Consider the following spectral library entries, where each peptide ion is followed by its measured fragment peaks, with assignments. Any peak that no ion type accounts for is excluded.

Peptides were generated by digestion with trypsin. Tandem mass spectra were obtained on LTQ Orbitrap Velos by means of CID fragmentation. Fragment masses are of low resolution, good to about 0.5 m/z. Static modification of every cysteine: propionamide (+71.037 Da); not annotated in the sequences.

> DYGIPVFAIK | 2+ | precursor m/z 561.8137
251.2 <5.9> a(2) | 279.1 <5.0> b(2)
336.1 <14.2> b(3) | 421.2 <18.4> a(4)
449.2 <40.8> b(4) | 552.9 <4.7> precursor-H2O(2+)
674.5 <100.0> y(6) | 675.5 <5.6> y(6) iso1
844.5 <21.9> y(8) | 976.6 <2.1> b(9)
Certainty: very strong, 99%

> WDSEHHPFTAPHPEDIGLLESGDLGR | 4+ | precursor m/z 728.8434
345.3 <7.6> y(3) | 460.3 <3.5> y(4)
517.3 <13.2> y(5) | 518.5 <4.8> y(5) iso1
604.4 <32.9> y(6) | 605.4 <7.9> y(6) iso1
652.2 <15.5> b(17)(3+) | 690.0 <31.9> b(18)(3+)
715.5 <11.3> y(7)-H2O | 770.7 <23.5> b(13)(2+) or b(20)(3+)
799.7 <13.2> b(21)(3+) | 846.5 <8.4> y(8)
847.6 <3.4> y(8) iso1 | 948.9 <2.6> b(16)(2+)
977.8 <26.5> b(17)(2+) | 1016.6 <3.7> y(10)
1034.3 <100.0> b(18)(2+) | 1090.9 <27.2> b(19)(2+)
Certainty: very strong, 99%

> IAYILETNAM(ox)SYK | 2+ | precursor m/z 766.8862
348.1 <17.8> b(3) | 397.2 <10.9> y(3)
433.4 <13.5> a(4) | 461.2 <32.9> b(4)
544.3 <17.3> y(4) | 546.3 <10.2> a(5)
574.3 <21.2> b(5) | 615.3 <15.5> y(5)
616.5 <6.2> y(5) iso1 | 674.9 <32.3> y(11)(2+)
703.4 <25.7> b(6) | 729.3 <34.1> y(6)
730.4 <13.7> y(6) iso1 | 786.5 <8.7> b(7)-H2O
804.5 <7.9> b(7) | 830.4 <57.6> y(7)
831.4 <9.9> y(7) iso1 | 900.6 <7.9> b(8)-H2O
918.5 <6.3> b(8) | 941.5 <13.8> y(8)-H2O
959.4 <100.0> y(8) | 960.4 <21.2> y(8) iso1
989.6 <15.0> b(9) | 1072.6 <85.0> y(9)
1073.6 <15.4> y(9) iso1 | 1136.6 <12.4> b(10)
1185.6 <19.5> y(10) | 1348.6 <4.7> y(11)
1368.7 <5.7> b(12)-H2O | 1386.8 <6.8> b(12)
1387.8 <5.1> b(12) iso1
Certainty: very strong, 99%

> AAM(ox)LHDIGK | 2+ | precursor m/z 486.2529
204.1 <6.5> y(2) | 272.1 <11.3> b(3)-H2O
317.2 <21.7> y(3) | 415.4 <38.5> y(7)(2+)
432.3 <11.4> y(4) | 477.5 <100.0> precursor-H2O(2+)
569.4 <21.7> y(5) | 655.4 <35.1> b(6)
656.4 <6.4> b(6) iso1 | 682.5 <17.9> y(6)
683.4 <7.3> y(6) iso1 | 768.4 <16.4> b(7)
825.5 <10.3> b(8) | 829.5 <7.0> y(7)
Certainty: very strong, 99%